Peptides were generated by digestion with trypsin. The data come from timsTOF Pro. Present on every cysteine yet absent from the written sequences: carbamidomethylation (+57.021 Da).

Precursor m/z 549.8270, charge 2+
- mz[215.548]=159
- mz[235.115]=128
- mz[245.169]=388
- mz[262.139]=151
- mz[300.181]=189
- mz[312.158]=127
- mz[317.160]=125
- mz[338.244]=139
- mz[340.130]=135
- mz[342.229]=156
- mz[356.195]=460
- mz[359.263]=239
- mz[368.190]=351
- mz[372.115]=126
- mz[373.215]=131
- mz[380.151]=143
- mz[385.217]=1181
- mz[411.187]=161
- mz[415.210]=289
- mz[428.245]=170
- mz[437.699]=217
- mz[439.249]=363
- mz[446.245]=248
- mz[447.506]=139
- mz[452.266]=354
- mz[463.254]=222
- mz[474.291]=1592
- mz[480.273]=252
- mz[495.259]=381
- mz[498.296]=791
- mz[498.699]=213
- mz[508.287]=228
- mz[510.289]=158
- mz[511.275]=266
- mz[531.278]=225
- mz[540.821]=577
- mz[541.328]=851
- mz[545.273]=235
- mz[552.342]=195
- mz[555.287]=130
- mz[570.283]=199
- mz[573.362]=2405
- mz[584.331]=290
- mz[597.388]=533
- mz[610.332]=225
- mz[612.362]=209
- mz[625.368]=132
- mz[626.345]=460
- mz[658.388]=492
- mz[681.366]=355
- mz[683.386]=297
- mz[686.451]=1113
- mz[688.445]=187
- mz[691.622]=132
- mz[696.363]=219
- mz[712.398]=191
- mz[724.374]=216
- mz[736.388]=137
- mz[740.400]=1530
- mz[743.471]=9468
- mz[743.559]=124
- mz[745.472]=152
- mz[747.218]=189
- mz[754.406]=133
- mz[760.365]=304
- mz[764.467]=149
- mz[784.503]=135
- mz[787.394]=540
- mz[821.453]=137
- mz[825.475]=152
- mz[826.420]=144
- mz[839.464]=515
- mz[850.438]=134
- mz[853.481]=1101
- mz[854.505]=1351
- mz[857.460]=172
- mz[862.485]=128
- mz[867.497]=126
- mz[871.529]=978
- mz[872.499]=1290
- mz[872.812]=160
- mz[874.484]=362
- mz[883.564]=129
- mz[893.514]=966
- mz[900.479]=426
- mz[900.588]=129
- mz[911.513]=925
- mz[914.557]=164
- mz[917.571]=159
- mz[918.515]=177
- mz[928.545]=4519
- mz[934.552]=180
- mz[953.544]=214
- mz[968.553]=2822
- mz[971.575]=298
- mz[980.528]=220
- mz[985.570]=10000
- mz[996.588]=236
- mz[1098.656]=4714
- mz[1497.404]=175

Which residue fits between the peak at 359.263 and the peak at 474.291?
The gap equals 115.028 and corresponds to aspartate (D), which has a residue mass of 115.027.

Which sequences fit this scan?
LGGQGLVDIVK
P(correct): 90%
Other possibilities: nothing close

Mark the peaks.
356.195 -> b4 | 359.263 -> y3 | 474.291 -> y4 | 508.287 -> b6-H2O | 540.821 -> precursor-H2O++ | 573.362 -> y5 | 625.368 -> b7 | 686.451 -> y6 | 712.398 -> a8 | 740.400 -> b8 | 743.471 -> y7 | 853.481 -> b9 | 854.505 -> y8-NH3 | 871.529 -> y8 | 911.513 -> y9-NH3 | 928.545 -> y9 | 934.552 -> b10-H2O | 968.553 -> y10-NH3 | 985.570 -> y10 | 1098.656 -> precursor

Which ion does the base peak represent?
The ion y10 accounts for m/z 985.570: the last 10 residues (GGQGLVDIVK), charge 1+.